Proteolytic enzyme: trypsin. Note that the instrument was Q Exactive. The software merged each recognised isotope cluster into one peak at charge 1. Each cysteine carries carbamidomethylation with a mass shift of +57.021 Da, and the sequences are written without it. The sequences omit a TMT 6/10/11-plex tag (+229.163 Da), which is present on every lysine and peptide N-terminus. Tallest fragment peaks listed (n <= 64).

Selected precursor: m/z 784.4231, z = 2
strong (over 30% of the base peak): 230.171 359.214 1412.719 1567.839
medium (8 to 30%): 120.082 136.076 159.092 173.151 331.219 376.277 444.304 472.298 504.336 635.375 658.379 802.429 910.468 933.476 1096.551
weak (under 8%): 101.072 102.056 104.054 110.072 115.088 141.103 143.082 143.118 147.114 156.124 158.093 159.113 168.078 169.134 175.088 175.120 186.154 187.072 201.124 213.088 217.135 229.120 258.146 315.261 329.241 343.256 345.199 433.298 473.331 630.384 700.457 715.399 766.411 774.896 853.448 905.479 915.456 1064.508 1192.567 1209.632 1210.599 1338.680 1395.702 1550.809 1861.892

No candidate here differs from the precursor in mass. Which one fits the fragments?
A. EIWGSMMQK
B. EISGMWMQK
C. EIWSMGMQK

A = EIWGSMMQK. b and y ions matched: 16 for A, 10 for B and 12 for C.

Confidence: very high
Fragment ions: imm Q at 101.072; imm E at 102.056; imm M at 104.054; imm W at 159.092; cleaved tag at 230.171; a1 at 331.219; b1 at 359.214; y1 at 376.277; a2 at 444.304; b2 at 472.298; y2 at 504.336; a3 at 630.384; y3 at 635.375; b3 at 658.379; b4 at 715.399; y4 at 766.411; b5 at 802.429; y5 at 853.448; a6 at 905.479; y6 at 910.468; b6-H2O at 915.456; b6 at 933.476; b7 at 1064.508; y7 at 1096.551; b8 at 1192.567; y8 at 1209.632; parent at 1567.839